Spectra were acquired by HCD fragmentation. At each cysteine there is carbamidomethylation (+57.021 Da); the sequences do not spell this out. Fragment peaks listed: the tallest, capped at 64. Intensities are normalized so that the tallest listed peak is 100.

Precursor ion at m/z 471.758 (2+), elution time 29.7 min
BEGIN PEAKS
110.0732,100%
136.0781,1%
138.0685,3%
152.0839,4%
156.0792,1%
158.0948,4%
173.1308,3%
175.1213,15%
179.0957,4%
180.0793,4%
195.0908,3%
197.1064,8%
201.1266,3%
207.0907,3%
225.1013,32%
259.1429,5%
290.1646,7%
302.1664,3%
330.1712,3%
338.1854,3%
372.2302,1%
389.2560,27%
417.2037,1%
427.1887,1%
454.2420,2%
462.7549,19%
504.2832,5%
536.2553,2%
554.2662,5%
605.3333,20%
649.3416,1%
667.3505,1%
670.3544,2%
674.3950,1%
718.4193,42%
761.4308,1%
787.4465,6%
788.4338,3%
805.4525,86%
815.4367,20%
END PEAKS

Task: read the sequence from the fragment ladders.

Precursor m/z 471.758, charge 2+, neutral mass 941.501 Da.

y ions read from the C-terminal end; the starting point is water plus a proton (19.018):
y1 175.1213: +156.1035 = R
y3 389.2560: +214.1347 = tentatively L/I + T, order unknown
y4 504.2832: +115.0272 = D
y5 605.3333: +101.0501 = T
y6 718.4193: +113.0860 = L/I
y7 805.4525: +87.0332 = S
MH+ - last y ion: 137.06 = H

b series, read from the N-terminus, starting from a proton (1.007):
b2 225.1013: +224.0940 = tentatively H + S, order unknown
b3 338.1854: +113.0841 = L/I
b5 554.2662: +216.0808 = tentatively D + T, or E + S, order unknown
b6 667.3505: +113.0843 = L/I
From the last b ion up to MH+ less water: 257.15 = tentatively E + K, or R + T, order unknown

Between the cleavages of b 667.3505 and y 175.1213, by the precursor mass: 101.04 = T

The peptide matched here is HSLTDLTR; its mass is calculated as 941.493 Da. Telling L from I takes more than these masses.

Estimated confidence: 0.99
Fragment assignments: 175.1213 y1, 389.2560 y3, 504.2832 y4, 605.3333 y5, 718.4193 y6, 805.4525 y7, 225.1013 b2, 338.1854 b3, 554.2662 b5, 667.3505 b6, 158.0948 y1-NH3, 259.1429 y2-NH3, 372.2302 y3-NH3, 787.4465 y7-H2O, 207.0907 b2-H2O, 536.2553 b5-H2O, 649.3416 b6-H2O, 197.1064 a2, 462.7549 prec-H2O++, 173.1308 internal SL-CO, 201.1266 internal SL, 330.1712 internal LTD, 417.2037 internal SLTD, 110.0732 imm(H)